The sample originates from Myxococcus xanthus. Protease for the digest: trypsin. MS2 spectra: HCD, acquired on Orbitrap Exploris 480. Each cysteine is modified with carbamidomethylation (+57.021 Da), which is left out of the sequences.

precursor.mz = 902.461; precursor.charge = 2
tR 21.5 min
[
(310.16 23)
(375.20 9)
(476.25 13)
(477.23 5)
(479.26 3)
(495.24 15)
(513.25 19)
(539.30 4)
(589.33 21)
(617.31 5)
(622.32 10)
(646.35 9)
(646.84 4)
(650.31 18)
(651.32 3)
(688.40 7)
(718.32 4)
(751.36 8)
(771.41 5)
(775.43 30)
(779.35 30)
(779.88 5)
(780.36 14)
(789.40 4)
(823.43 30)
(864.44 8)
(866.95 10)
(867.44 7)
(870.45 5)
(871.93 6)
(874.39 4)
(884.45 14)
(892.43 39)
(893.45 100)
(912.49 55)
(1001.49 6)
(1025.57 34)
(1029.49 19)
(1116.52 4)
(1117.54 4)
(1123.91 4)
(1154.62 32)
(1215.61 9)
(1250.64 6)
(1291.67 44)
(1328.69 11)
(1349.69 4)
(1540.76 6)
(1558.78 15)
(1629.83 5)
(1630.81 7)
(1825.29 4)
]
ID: ASK[Biotin]HEIHSVLTEAR (90%)
Elemental formula: C77H126N24O24S
Bond coverage: 13 of 13
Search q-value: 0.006
Measured neutral mass: 1802.907 Da
Cleavage: one end was not made by the enzyme
Stretches of unproven order: none
Matched peaks: 375.20 is y3; 476.25 is y4; 495.24 is b3-H2O; 513.25 is b3; 589.33 is y5; 622.32 is a4; 646.35 is y11++; 650.31 is b4; 688.40 is y6; 751.36 is a5; 775.43 is y7; 779.35 is b5; 779.88 is b12++; 823.43 is y12++; 864.44 is a6; 866.95 is y13++; 892.43 is b6; 893.45 is parent-H2O++; 912.49 is y8; 1025.57 is y9; 1029.49 is b7; 1116.52 is b8; 1154.62 is y10; 1215.61 is b9; 1291.67 is y11; 1328.69 is b10; 1540.76 is b12-H2O; 1558.78 is b12; 1629.83 is b13